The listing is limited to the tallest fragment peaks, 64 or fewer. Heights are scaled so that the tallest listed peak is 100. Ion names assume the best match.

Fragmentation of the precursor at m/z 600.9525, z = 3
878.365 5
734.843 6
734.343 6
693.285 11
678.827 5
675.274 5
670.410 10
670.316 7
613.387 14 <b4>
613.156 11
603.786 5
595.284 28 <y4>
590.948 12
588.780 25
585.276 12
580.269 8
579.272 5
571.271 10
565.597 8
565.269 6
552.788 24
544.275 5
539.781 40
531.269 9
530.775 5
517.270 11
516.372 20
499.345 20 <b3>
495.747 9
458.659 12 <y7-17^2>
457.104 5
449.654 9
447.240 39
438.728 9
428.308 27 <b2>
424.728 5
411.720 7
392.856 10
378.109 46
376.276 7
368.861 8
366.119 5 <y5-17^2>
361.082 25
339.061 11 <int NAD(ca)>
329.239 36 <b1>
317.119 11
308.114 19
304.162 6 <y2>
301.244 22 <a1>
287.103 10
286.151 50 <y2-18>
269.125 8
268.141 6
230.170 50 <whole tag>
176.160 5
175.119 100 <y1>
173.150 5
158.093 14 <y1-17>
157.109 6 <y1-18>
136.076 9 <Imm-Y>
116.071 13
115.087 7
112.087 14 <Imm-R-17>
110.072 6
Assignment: (tmt)-VVANSPANADYQER plus a calcium ion in place of two protons (+37.947 Da), site not determined
Confidence in the match: 0.90
Competing matches: -

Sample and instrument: The sample was taken from Mus musculus. The sample: strain: C57BL/6 background; material: tibialis anterior muscle; health: mixed: healthy and Duchenne muscular dystrophy models; multiplexed genotypes: wild type, mdx, mdx52 (3 mice each); fraction: IEF fraction 42. The enzyme used for digestion was trypsin. Fragmentation by HCD; spectra measured on Q Exactive.